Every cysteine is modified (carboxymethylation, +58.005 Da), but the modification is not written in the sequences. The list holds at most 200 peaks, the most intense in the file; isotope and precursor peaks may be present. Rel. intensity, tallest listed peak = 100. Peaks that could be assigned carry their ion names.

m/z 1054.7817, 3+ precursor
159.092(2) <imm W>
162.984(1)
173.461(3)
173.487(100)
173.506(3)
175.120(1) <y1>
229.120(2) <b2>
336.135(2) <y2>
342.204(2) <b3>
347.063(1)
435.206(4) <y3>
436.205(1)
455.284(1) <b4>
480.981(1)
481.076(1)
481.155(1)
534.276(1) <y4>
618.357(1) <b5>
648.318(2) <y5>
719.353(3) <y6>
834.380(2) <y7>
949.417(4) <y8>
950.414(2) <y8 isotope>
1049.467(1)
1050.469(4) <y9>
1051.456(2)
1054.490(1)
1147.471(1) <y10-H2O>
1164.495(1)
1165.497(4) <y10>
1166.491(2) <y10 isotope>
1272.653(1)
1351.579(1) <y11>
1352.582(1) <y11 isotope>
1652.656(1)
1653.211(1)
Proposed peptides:
1. VEILYQGSWGTVCDDSWDTN(deam)DANVVCR, probability 0.85
Precursor mass error: +0.1 ppm | Bond coverage: 15 of 26 | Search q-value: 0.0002 | Order not fixed by the main ion series: V1-E2, Q6-S16

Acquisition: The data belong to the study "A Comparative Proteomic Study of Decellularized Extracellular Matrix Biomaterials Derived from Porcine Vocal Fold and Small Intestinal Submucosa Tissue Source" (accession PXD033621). Species sampled: Sus scrofa. The digest was prepared with trypsin. Source instrument: Orbitrap Fusion.